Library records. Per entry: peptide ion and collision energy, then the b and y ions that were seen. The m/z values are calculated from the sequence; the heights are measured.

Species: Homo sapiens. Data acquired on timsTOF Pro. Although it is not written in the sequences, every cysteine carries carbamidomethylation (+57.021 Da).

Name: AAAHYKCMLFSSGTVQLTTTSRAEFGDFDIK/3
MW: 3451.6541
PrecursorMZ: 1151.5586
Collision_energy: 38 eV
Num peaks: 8
514.241 15 b5+
743.862 100 y13++
794.386 25 y14++
850.928 31 y15++
876.913 41 b16++
914.957 23 y16++
933.456 35 b17++
983.979 27 b18++

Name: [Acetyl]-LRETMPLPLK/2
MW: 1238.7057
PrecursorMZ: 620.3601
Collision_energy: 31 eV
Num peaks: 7
260.197 86 y2+
357.250 100 y3+
470.334 72 y4+
673.334 92 b5+
770.387 38 b6+
883.471 79 b7+
1093.607 41 b9+

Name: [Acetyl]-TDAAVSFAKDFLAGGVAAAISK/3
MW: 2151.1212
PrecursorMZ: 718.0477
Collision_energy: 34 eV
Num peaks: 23
259.092 100 b2+
330.130 37 b3+
347.229 50 y3+
401.167 5 b4+
489.303 57 y5+
500.235 57 b5+
560.340 34 y6+
587.267 29 b6+
654.827 82 b12++
659.409 35 y7+
674.385 73 y14++
690.346 46 b13++
716.430 30 y8+
773.452 40 y9+
783.438 64 y16++
805.373 53 b8+
826.954 57 y17++
844.489 52 y10+
876.488 61 y18++
912.007 69 y19++
1048.495 34 b10+
1195.563 5 b11+
1308.647 13 b12+

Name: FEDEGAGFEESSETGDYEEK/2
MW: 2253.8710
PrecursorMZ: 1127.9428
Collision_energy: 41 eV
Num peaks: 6
405.198 40 y3+
568.261 45 y4+
649.246 100 b6+
740.310 52 y6+
841.357 51 y7+
982.379 53 b9+